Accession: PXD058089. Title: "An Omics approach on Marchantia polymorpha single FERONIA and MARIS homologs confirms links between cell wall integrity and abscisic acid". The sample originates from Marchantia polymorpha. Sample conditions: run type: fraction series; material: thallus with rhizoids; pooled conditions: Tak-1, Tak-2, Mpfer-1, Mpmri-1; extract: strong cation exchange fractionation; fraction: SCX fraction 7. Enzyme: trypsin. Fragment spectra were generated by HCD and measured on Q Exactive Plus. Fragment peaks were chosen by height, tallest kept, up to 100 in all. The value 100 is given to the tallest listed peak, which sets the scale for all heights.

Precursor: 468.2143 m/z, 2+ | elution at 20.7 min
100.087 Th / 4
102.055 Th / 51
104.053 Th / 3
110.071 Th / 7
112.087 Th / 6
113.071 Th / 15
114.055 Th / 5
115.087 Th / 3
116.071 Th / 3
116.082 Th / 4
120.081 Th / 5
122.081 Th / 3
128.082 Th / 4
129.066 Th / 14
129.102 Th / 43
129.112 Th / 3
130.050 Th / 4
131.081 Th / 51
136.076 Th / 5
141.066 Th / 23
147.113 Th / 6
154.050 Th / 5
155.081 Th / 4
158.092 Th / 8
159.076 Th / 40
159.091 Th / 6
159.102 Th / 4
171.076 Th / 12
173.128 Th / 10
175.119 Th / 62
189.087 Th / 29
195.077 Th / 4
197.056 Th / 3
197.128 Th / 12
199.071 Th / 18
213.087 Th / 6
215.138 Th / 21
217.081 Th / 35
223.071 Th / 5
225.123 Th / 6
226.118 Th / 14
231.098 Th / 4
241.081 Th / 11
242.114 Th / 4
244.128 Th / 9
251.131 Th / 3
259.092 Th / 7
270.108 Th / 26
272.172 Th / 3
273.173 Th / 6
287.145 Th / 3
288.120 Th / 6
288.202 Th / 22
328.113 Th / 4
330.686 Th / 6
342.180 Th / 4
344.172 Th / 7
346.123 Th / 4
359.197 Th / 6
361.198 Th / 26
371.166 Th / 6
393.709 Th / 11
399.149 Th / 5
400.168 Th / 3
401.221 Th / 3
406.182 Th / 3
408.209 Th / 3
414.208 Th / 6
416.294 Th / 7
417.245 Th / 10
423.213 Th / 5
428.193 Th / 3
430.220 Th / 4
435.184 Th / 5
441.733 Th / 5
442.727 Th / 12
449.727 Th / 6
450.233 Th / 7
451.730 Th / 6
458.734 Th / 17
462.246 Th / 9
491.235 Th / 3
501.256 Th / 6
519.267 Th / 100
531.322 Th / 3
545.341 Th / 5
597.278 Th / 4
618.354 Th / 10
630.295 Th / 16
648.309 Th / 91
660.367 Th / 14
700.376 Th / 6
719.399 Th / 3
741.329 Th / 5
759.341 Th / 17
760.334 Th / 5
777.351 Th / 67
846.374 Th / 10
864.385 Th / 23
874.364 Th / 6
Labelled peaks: 519.267 = y4, 648.309 = y5, 777.351 = y6, 175.119 = y1, 102.055 = immonium E, 131.081 = a2, 159.076 = b2, 217.081 = SE internal, 189.087 = SE-CO internal, 361.198 = y2, 270.108 = b3-H2O, 864.385 = y7, 141.066 = b2-H2O, 199.071 = SE-H2O internal, 759.341 = y6-H2O, 630.295 = y5-H2O, 241.081 = EE-H2O internal, 846.374 = y7-H2O, 462.246 = y3, 158.092 = y1-NH3, 259.092 = EE internal, 344.172 = y2-NH3, 159.091 = immonium W, 501.256 = y4-H2O, 288.120 = b3, 112.087 = immonium R-NH3, 399.149 = b4-H2O, 328.113 = SEE-H2O internal, 346.123 = SEE internal, 231.098 = EE-CO internal, 251.131 = y4-H2O++
Sequences that fit:
1. ASEEGTWR (0.99)
Modified residues: none
Chemical formula: C39H58N12O15
Precursor mass error: -0.4 ppm
Matched intensity: 61%
Bonds covered: 7 of 7
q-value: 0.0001
Species: Marchantia polymorpha